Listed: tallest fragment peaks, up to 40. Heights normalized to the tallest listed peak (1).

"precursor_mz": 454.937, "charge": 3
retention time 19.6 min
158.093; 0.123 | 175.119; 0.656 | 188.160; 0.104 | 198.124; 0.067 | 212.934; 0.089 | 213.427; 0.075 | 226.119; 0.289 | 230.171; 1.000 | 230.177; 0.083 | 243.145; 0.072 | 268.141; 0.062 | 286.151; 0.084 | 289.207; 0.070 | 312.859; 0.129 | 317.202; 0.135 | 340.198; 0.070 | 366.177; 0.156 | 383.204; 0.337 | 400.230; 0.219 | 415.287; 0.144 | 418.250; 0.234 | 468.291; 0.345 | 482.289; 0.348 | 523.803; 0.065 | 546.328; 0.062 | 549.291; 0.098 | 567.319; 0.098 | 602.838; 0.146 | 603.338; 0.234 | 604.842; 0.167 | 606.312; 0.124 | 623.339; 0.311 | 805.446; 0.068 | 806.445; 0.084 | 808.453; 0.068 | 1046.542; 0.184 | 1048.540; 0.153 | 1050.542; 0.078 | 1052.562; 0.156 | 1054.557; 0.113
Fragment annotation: [(158.093, "y1-NH3"), (175.119, "y1"), (230.171, "intact tag"), (286.151, "y2-NH3"), (289.207, "a1"), (317.202, "b1"), (383.204, "y3-NH3"), (400.230, "y3"), (418.250, "b2"), (482.289, "b5++"), (523.803, "y7++"), (546.328, "int(MGK(tmt))"), (549.291, "b3"), (606.312, "b4")]
First choice: (tmt)-STMGK(tmt)PQR (confident)
Mods: a TMT 6/10/11-plex tag on the N-terminus and a TMT 6/10/11-plex tag on K5
Molecular formula: C52[13C]8H105N15[15N]2O16S
Explained intensity: 50%
Cleavages seen: 6 of 7
Organism: Mus musculus

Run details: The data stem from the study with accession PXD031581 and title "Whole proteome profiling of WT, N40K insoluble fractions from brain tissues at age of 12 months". The analysed material came from Mus musculus. The sample: run type: fraction series; material: hippocampus; time: 12 months of age; extract: RIPA-insoluble fraction (8 M urea, 2% SDS); tmt mix: wild type and N40K transgenic; fraction: 15. Enzyme: trypsin. Instrument: Q Exactive HF; fragmentation: HCD.